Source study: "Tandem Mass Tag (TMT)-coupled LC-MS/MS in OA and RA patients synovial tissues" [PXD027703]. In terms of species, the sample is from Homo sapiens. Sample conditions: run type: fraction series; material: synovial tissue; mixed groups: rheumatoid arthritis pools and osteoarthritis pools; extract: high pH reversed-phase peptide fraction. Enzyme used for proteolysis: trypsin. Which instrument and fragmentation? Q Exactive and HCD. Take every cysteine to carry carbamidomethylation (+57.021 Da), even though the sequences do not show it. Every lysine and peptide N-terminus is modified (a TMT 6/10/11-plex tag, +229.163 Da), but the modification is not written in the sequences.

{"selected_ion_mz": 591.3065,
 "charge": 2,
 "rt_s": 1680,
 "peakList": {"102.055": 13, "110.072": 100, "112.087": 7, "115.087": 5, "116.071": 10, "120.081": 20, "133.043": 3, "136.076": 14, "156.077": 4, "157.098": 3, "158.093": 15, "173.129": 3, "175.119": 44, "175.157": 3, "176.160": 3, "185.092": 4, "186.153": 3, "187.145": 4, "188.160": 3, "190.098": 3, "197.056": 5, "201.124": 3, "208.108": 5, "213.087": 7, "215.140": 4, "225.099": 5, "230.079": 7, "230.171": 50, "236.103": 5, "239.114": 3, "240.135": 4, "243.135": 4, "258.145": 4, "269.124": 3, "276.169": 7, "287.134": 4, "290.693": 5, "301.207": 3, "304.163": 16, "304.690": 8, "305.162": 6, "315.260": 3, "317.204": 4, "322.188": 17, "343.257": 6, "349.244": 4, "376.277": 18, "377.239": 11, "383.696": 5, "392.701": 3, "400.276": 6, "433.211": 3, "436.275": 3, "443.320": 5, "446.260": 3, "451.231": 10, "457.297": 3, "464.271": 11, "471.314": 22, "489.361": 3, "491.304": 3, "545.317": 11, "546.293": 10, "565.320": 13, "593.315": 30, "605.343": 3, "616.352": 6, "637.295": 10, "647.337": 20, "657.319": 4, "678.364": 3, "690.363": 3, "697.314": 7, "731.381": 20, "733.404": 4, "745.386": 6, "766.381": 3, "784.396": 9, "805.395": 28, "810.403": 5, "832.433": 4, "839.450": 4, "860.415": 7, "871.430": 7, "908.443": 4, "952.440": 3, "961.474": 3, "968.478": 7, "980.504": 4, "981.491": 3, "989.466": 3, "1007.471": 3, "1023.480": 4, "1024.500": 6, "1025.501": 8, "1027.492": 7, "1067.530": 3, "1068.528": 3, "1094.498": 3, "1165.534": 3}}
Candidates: {"SLDADEFR": "very high"}
Modified residues: only the fixed ones; Chemical formula: C48[13C]4H81N12[15N]O18; Theoretical neutral mass: 1180.5927 Da; Intensity explained: 29%; Bonds covered: 6 of 7; Protein match: Calcyphosin (CAPS, Q13938); Location: 126-133; Organism: Homo sapiens; Observed mass: 1180.598 Da; Order not shown by the fragments: L2-D3
Peaks accounted for: y1+ = 175.119 | y2+ = 322.188 | y3+ = 451.231 | y5+ = 637.295 | y7++ = 433.211 | b1+ = 317.204 | b3+ = 545.317 | b4+ = 616.352 | b5+ = 731.381 | b6+ = 860.415 | y1-NH3+ = 158.093 | y2-NH3+ = 305.162 | a6+ = 832.433 | E immonium = 102.055 | R-NH3 immonium = 112.087 | F immonium = 120.081 | intact tag = 230.171